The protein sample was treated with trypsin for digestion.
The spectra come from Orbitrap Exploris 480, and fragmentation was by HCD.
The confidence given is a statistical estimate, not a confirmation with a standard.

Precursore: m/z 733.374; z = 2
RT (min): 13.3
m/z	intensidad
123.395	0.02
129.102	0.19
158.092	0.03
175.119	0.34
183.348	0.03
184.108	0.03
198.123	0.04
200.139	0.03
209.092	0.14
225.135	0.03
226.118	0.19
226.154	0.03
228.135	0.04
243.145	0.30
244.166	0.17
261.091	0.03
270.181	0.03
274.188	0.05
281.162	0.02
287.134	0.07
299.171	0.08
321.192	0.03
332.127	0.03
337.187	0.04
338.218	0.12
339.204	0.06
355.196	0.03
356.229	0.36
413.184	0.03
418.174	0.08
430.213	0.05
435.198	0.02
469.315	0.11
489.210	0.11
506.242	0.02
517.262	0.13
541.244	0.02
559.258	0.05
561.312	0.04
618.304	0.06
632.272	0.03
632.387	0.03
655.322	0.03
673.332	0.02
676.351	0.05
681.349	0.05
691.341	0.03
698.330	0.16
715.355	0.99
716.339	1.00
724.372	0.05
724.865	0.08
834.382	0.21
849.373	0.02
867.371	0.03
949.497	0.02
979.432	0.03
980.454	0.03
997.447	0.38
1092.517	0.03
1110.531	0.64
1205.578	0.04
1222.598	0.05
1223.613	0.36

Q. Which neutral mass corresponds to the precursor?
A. Neutral mass: 1464.733 Da; formula: (m/z − 1.00728) × 2.

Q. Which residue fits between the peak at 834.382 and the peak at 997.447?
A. Subtraction gives 163.065, which matches the residue mass of tyrosine (Y) (163.063).

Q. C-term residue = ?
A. Lysine (K)

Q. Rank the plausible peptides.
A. NKILYTTDGSEPK
Certainty: 90%
Competing matches: none in contention

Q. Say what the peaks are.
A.
* 244.166 = y2
* 517.262 = y5
* 834.382 = y8
* 997.447 = y9
* 1110.531 = y10
* 1223.613 = y11
* 676.351 = y12^2
* 243.145 = b2
* 356.229 = b3
* 469.315 = b4
* 949.497 = b8
* 1222.598 = b11
* 129.102 = y1-H2O
* 226.154 = y2-H2O
* 355.196 = y3-H2O
* 979.432 = y9-H2O
* 1092.517 = y10-H2O
* 225.135 = b2-H2O
* 226.118 = b2-NH3
* 338.218 = b3-H2O
* 339.204 = b3-NH3
* 1205.578 = b11-NH3
* 724.372 = precursor-H2O^2
* 724.865 = precursor-NH3^2

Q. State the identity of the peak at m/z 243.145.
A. You are looking at b2 at m/z 243.145, which corresponds to the first 2 residues (NK), charge 1+.

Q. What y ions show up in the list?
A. y2, y5, y8, y9, y10, y11 and y12.

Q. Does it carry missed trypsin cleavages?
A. 1 missed: after K2.